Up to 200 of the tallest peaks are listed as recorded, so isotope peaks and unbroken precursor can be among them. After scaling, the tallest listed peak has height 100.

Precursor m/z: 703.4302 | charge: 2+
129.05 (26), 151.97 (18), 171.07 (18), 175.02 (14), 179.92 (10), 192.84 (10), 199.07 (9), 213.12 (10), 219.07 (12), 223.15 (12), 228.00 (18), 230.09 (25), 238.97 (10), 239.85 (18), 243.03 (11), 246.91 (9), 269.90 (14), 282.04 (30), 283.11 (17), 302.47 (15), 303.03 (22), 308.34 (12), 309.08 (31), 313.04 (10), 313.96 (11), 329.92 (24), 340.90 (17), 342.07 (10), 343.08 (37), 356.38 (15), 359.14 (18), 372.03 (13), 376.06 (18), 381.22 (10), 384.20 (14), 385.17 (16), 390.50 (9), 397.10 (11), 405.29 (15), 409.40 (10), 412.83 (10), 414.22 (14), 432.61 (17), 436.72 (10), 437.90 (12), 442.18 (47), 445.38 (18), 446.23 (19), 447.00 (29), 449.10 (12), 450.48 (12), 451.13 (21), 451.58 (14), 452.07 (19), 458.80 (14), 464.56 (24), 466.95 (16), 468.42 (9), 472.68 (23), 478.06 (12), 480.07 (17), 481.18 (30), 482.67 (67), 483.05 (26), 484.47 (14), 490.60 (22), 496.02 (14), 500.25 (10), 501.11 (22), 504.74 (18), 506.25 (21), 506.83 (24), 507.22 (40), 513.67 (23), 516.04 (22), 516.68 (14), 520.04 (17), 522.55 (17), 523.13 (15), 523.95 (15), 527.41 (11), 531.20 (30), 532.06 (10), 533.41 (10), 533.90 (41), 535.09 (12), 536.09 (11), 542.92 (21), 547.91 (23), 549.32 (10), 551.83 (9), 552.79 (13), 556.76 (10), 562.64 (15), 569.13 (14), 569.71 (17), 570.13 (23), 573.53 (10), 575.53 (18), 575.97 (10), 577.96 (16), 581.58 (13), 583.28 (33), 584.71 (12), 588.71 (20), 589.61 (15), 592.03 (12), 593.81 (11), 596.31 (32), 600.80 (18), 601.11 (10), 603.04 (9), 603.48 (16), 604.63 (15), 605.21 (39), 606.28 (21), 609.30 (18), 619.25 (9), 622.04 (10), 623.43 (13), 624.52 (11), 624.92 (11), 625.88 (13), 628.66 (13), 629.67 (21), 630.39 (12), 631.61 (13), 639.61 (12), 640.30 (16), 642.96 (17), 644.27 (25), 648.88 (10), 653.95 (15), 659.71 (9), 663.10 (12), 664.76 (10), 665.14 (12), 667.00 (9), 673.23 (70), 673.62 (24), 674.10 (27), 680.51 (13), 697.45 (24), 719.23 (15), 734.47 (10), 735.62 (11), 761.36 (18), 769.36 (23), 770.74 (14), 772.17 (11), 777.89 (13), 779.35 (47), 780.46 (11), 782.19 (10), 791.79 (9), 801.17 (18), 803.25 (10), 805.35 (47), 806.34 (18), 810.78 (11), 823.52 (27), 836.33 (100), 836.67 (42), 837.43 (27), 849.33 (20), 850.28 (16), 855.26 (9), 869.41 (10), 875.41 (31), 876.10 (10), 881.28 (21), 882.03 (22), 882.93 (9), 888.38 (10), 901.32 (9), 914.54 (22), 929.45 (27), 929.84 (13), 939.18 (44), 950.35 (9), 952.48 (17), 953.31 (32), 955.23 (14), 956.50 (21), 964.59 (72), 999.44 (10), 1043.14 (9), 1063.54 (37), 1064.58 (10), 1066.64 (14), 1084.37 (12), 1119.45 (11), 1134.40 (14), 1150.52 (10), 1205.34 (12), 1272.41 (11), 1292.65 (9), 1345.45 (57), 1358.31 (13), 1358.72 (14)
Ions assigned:
ion	m/z
y1 +R	175.02
y5	583.28
y7 +PV	779.35
y8 +G	836.33
y9 +K	964.59
y9++	482.67
y10 +V	1063.54
b3 +TGA	230.09
b4 +I	343.08
b5 +V	442.18
b7-H2O	609.30
b9-H2O	805.35
a5	414.22
y7 M+1	780.46
y10 M+1	1064.58
Candidate peptides:
* TGAIVKGPVPLPTR: 90%
Calculated mass: 1404.8453 Da | Precursor error: +0.4 ppm | Matched intensity: 16% | From protein: Small ribosomal subunit protein uS10 (rpsJ, Q0K613) | Stretches of unproven order: T1-A3, P8-V9, P10-T13

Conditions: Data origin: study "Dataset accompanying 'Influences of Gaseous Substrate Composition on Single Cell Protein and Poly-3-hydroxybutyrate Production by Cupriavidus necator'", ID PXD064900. This sample is of Cupriavidus necator H16 origin. Experimental condition: strain: H16 (ATCC 17699); material: cell pellet; medium: defined minimal medium DSM 55 modified. Proteolysis was carried out with trypsin. Data acquired on Orbitrap Fusion Lumos. MS2 resolution: low (0.5 m/z tolerance).